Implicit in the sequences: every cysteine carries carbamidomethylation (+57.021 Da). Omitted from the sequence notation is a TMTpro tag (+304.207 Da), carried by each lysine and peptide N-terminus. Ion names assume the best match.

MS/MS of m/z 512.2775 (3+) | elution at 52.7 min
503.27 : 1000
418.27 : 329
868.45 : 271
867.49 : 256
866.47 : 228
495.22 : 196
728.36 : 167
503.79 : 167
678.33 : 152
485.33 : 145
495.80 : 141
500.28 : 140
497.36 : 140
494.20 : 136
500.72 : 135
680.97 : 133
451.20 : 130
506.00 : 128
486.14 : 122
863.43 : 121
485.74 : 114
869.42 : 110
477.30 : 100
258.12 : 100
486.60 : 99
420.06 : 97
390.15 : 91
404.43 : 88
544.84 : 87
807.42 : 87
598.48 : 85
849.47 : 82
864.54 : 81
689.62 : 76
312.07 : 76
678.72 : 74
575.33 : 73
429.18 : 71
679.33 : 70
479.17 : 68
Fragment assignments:
  312.07 y2
  728.36 y6
  429.18 y7^2
  418.27 b1
  678.33 b3
  807.42 b4
  680.97 b9^2
  494.20 y4-H2O
  495.22 y4-NH3
  497.36 b2-H2O
  503.27 b6-H2O^2
Candidate sequences:
* LPYEESTVHR (confidence 0.99)
Explained intensity: 42%
Bond coverage: 5 of 9
Source protein: Conserved hypothetical secreted protein (KY5_0705, A0A291Q2H1)
Protein positions: 172-181
Protein's organism: Streptomyces formicae
Order not shown by the fragments: P2-Y3, E5-V8

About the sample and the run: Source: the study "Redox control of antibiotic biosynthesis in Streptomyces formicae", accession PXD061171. Origin (species): Streptomyces formicae. Sample details: material: whole-cell biomass; medium: SFM agar; time: 5 days growth. The protease here was trypsin. Instrument used: Orbitrap Eclipse. Fragmentation used: CID. Fragment masses are of low resolution, good to about 0.5 m/z.